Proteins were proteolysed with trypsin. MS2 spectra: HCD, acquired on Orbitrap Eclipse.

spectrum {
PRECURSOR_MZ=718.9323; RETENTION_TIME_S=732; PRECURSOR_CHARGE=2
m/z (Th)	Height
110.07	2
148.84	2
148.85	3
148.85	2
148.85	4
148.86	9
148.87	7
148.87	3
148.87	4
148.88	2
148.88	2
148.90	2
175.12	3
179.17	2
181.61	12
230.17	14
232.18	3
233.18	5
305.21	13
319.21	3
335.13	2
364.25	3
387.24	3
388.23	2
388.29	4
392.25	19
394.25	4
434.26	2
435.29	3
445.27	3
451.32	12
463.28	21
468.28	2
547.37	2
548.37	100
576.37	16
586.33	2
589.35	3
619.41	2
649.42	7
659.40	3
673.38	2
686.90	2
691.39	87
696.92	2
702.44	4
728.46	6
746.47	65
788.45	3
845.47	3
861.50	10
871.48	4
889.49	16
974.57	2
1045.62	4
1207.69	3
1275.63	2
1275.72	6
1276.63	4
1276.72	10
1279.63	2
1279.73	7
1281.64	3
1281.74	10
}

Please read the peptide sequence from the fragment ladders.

The precursor at m/z 718.9323, charge 2+, has a neutral mass of 1435.850 Da.

y series, C-terminal residue first, counted from water plus a proton (19.018):
y1 451.32: +432.30 = K(+304.21)
y2 548.37: +97.05 = P
y3 649.42: +101.05 = T
y4 746.47: +97.05 = P
y5 861.50: +115.03 = D
y6 974.57: +113.07 = L/I
y7 1045.62: +71.05 = A
Delta mass, final y ion to intact peptide (MH+): 391.24 = S with the terminal +304.21

b ladder, starting at 1.007 for a proton, read from the N-terminus:
b1 392.25: +391.24 = S with the terminal +304.21
b2 463.28: +71.03 = A
b3 576.37: +113.09 = L/I
b4 691.39: +115.02 = D
b5 788.45: +97.06 = P
b6 889.49: +101.04 = T
Whole peptide (MH+, less water) minus the last b ion: 529.36 = a gap, perhaps K(+304.21) + P

Match = (tmtpro)-SALDPTPK(tmtpro), mass (calc.) = 1435.853 Da. The mass differences alone cannot distinguish L from I.

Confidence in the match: 99%
Annotated peaks: 305.21 = whole tag; 364.25 = a1; 392.25 = b1; 435.29 = a2; 445.27 = b2-18; 451.32 = y1; 463.28 = b2; 548.37 = y2; 576.37 = b3; 649.42 = y3; 673.38 = b4-18; 691.39 = b4; 728.46 = y4-18; 746.47 = y4; 788.45 = b5; 861.50 = y5; 871.48 = b6-18; 889.49 = b6; 974.57 = y6; 1045.62 = y7